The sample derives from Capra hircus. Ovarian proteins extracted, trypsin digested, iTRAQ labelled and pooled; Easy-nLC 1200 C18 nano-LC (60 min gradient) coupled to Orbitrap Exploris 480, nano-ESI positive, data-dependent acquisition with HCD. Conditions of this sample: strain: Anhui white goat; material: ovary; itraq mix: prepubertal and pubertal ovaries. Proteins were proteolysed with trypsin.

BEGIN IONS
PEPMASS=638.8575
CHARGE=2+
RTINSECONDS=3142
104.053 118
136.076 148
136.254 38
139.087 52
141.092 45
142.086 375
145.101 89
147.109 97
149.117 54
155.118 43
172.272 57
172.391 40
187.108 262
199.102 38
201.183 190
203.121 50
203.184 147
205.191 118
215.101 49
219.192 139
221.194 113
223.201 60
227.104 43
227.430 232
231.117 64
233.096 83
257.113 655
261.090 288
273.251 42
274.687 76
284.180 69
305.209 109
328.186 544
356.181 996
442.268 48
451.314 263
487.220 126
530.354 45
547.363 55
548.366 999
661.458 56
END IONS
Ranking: {"(+42.01)-VDVMELPK(+304.21)": "confident, 99%"}
PTMs: acetylation on the N-terminus and an iTRAQ 8-plex tag on K8
Elemental formula: C50[13C]7H97N12[15N]O17S
Theoretical neutral mass: 1275.7051 Da
Error: -3.7 ppm
Bond coverage: 7 of 7
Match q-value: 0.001
Identified fragments: 104.053 = immonium M, 142.086 = b1, 187.108 = DV-CO internal, 203.121 = VM-CO internal, 215.101 = DV internal, 231.117 = VM internal, 233.096 = ME-CO internal, 257.113 = b2, 261.090 = ME internal, 328.186 = a3, 356.181 = b3, 451.314 = y1, 487.220 = b4, 548.366 = y2, 661.458 = y3